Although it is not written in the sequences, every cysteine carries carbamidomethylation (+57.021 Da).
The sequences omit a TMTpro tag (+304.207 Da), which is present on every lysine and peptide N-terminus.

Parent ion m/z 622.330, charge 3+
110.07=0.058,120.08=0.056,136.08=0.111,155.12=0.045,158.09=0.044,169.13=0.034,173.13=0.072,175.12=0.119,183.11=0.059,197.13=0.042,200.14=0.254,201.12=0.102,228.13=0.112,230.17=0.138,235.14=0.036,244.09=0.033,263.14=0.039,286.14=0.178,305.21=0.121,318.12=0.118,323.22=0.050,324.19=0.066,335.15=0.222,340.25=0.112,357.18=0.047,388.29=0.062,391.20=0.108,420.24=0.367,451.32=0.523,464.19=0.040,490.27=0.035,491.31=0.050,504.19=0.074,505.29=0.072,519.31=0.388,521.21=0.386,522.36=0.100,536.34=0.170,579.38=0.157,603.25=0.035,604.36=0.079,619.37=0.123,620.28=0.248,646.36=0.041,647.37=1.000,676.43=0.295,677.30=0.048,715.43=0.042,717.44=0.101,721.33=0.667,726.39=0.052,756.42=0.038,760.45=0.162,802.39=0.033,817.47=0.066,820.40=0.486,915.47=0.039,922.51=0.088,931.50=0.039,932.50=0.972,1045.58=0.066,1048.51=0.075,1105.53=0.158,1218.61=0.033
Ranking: {"DVQIGDIVTVGECR": 0.99}
Mods: only the fixed ones
Elemental formula: C72[13C]7H134N20[15N]2O27S
Intensity explained: 70%
Backbone bonds with an ion: 13 of 13
Stretches of unproven order: none
Fragment annotation:
- y1, 175.12
- y2, 335.15
- y3, 464.19
- y4, 521.21
- y5, 620.28
- y6, 721.33
- y7, 820.40
- y9, 1048.51
- y10, 1105.53
- y11, 1218.61
- b1, 420.24
- b2, 519.31
- b3, 647.37
- b4, 760.45
- b5, 817.47
- b6, 932.50
- b7, 1045.58
- y1-NH3, 158.09
- y2-NH3, 318.12
- y4-NH3, 504.19
- y5-NH3, 603.25
- y7-H2O, 802.39
- b6-NH3, 915.47
- a2, 491.31
- a3, 619.37
- internal-VT-CO, 173.13
- internal-VT-H2O, 183.11
- internal-VQ-CO, 200.14
- internal-VT, 201.12
- internal-VQ, 228.13
- internal-IGD, 286.14
- cleaved tag, 305.21

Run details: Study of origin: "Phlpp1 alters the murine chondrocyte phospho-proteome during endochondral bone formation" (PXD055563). The origin of the sample is Mus musculus. Experimental condition: material: chondrocytes; extract: total protein (unenriched); fraction: 09. Digestion: trypsin. Mass spectrometer: Orbitrap Fusion Lumos.